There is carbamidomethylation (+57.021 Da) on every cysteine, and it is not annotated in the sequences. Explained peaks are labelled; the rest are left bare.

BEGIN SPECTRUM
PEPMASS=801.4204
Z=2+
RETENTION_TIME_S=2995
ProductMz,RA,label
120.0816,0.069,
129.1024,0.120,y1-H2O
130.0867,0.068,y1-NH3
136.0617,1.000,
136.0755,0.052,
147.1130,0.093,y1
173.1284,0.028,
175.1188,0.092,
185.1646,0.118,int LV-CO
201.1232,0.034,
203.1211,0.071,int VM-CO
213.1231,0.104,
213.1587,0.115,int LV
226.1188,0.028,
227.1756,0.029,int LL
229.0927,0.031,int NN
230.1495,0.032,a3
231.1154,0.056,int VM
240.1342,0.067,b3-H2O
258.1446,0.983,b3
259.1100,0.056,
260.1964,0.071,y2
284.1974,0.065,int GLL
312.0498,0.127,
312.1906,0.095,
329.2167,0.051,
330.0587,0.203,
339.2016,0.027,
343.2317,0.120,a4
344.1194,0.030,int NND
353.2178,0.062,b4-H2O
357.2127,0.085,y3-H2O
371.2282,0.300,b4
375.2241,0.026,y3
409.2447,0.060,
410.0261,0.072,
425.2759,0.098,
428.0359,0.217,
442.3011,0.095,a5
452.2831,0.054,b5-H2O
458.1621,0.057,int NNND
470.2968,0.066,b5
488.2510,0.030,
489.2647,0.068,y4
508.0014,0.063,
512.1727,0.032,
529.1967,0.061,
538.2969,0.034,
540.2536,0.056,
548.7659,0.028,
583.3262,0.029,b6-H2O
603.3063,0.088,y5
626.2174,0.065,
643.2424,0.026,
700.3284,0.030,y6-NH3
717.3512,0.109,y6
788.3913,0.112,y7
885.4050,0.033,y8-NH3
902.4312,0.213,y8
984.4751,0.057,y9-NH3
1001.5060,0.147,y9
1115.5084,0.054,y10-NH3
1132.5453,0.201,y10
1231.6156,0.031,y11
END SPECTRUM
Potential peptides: {"SGLLVMVNANNNDIK": "99%"}
Mods: none; Monoisotopic mass: 1600.8243 Da; Mass error: +1.2 ppm; Matched intensity: 59%; Bond coverage: 12 of 14; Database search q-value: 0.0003; Precursor neutral mass: 1600.826 Da

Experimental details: Species of origin: Klebsiella pneumoniae. Recorded for this sample: extract: phosphopeptide enrichment. Protein cleavage by trypsin. Acquisition was done on TripleTOF 5600.